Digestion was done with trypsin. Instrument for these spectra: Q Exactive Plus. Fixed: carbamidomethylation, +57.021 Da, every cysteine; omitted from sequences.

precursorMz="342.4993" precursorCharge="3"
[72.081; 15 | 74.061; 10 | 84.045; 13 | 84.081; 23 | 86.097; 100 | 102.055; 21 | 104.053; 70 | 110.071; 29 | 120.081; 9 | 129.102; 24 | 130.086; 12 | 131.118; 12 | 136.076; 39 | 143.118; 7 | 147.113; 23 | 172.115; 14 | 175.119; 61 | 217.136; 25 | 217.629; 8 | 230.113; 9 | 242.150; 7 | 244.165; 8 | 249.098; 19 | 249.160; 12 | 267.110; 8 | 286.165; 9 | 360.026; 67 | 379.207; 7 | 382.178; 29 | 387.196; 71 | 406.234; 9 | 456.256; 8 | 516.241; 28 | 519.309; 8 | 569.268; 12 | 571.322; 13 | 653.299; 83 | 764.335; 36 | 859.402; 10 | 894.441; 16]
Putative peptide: MLQHEPDR
Match confidence: almost certain, 99%
Other candidates: none close
Calculated mass: 1024.4760 Da | Precursor error: +0.1 ppm | Matched intensity: 63% | Cleavages seen: 5 of 7 | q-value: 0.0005
Peak identities:
175.119	y1
387.196	y3
516.241	y4
653.299	y5
894.441	y7
764.335	y6-NH3
382.178	y6-H2O++
217.136	a2
242.150	internal LQ
249.098	internal HE-H2O
267.110	internal HE
379.207	internal LQH
84.045	imm E-H2O
86.097	imm L/I
102.055	imm E
104.053	imm M
110.071	imm H